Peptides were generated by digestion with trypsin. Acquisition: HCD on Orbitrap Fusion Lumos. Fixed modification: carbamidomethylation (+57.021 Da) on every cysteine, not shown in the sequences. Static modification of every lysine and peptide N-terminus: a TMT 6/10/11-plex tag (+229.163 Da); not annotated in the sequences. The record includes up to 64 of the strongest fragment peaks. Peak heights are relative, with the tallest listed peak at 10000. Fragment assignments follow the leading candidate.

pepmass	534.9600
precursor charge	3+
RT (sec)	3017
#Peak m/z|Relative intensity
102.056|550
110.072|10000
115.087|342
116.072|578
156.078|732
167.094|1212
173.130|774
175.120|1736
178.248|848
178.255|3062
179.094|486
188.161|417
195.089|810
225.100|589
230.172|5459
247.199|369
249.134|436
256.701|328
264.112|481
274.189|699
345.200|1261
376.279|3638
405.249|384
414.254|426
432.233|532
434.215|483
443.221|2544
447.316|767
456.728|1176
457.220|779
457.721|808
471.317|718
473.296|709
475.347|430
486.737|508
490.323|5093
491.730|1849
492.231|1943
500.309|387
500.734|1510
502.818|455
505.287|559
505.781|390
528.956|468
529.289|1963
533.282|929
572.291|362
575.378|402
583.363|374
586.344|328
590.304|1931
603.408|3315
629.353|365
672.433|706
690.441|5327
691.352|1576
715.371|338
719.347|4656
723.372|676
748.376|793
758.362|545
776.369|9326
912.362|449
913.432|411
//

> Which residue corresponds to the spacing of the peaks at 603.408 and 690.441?
The gap comes to 87.033. The residue that fits is serine (S), residue mass 87.032.

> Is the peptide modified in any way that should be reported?
Negative.

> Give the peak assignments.
376.279 is y1 +K; 490.323 is y2 +N; 603.408 is y3 +L; 690.441 is y4 +S; 414.254 is y5(2+) +H; 345.200 is b1 +D; 432.233 is b2 +S; 533.282 is b3 +T; 590.304 is b4 +G; 719.347 is b5 +E; 776.369 is b6 +G; 913.432 is b7 +H; 457.220 is b7(2+); 500.734 is b8(2+) +S; 473.296 is y2-17; 672.433 is y4-18; 405.249 is y5-18(2+); 572.291 is b4-18; 758.362 is b6-18; 491.730 is b8-18(2+); 505.287 is a3; 691.352 is a5; 748.376 is a6; 528.956 is prec-18(3+); 529.289 is prec-17(3+); 167.094 is internal GH-28; 195.089 is internal GH; 225.100 is internal HS; 102.056 is E immonium; 110.072 is H immonium; 230.172 is cleaved tag; 457.721 is b7(2+) 13C; 492.231 is b8-18(2+) 13C

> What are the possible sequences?
DSTGEGHSLNK (confidence 99%)

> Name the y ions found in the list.
y1, y2, y3, y4 and y5.

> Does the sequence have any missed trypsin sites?
The peptide contains none.